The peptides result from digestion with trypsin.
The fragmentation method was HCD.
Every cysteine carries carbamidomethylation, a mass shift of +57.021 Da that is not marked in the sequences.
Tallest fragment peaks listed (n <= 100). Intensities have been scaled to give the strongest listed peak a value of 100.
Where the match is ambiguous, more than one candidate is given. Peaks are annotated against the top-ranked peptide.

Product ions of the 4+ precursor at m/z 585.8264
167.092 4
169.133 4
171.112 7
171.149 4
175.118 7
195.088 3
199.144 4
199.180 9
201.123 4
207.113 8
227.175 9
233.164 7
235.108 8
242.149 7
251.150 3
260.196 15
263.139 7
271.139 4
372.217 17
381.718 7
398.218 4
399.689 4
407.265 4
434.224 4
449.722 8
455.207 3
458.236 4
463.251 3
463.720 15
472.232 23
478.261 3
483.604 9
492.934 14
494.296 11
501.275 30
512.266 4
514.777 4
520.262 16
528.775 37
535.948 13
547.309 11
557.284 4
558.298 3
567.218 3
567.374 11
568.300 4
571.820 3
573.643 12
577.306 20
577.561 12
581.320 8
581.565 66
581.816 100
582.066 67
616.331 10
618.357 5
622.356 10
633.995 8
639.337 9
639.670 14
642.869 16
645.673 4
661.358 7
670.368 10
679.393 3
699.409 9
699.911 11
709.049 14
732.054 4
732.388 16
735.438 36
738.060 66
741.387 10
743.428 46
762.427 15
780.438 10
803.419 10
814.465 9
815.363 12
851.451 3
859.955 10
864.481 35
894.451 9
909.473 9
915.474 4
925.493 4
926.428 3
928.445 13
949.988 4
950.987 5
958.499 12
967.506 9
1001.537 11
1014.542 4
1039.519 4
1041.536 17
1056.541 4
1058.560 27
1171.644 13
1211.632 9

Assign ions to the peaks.
GH-CO internal (167.092), LG internal (171.112), GH internal (195.088), LL-CO internal (199.180), SF-CO internal (207.113), LL internal (227.175), SF internal (235.108), LQ internal (242.149), y2 (260.196), b5-NH3++ (271.139), b7-NH3++ (399.689), y3 (407.265), b9-NH3++ (463.720), b9++ (472.232), b14+++ (492.934), y4 (494.296), y8++ (501.275), b10-NH3++ (520.262), b10++ (528.775), b15+++ (535.948), b5 (558.298), b16+++ (573.643), prec-H2O++++ (581.320), prec-NH3++++ (581.565), prec-NH3++++ M+1 (581.816), prec-NH3++++ M+2 (582.066), b17+++ (616.331), y5 (622.356), y11++ (642.869), b13-H2O++ (661.358), b13++ (670.368), y12++ (699.409), y12++ M+1 (699.911), y19+++ (709.049), b20+++ (732.054), y6 (735.438), y20+++ (738.060), b15++ (803.419), b16-NH3++ (851.451), b16++ (859.955), y7 (864.481), b17-NH3++ (915.474), b9-NH3 (926.428), b18-H2O++ (958.499), b18++ (967.506), y8 (1001.537), b10-NH3 (1039.519), y9-NH3 (1041.536), b10 (1056.541), y9 (1058.560), y10 (1171.644)

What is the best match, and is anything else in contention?
KSARDEQGALLLGHELQSFLK (0.99)

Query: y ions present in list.
y2, y3, y4, y5, y6, y7, y8, y9, y10, y11, y12, y19 and y20.

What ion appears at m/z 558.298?
That's b5 at m/z 558.298, in other words the first 5 residues (KSARD), charge 1+.